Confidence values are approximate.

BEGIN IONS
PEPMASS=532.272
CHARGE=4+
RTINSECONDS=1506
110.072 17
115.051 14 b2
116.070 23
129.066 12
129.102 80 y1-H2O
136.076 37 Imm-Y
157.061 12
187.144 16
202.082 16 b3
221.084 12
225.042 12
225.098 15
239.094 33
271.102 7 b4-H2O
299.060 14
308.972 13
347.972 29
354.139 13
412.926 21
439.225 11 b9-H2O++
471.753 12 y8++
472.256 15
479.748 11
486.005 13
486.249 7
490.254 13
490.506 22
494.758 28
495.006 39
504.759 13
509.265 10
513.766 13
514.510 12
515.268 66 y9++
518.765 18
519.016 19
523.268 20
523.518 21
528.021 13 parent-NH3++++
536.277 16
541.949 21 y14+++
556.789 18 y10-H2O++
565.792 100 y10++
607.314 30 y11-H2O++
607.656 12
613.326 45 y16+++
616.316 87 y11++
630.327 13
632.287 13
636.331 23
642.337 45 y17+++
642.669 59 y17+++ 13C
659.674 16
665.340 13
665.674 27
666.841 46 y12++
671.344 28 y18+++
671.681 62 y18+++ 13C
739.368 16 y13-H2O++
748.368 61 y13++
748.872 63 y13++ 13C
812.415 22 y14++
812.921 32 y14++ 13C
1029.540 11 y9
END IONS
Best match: GGSSTIKYTTTSSSSRKSYK
Match probability: 99%
Alternative assignments: n/a
Chemical formula: C89H148N26O34 | Intensity explained: 61% | Bonds covered: 10 of 19 | Measured neutral mass: 2125.059 Da | Order not fixed by the main ion series: T5-I6, S13-K20

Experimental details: The sample was taken from Homo sapiens. Ion dissociation was performed by HCD.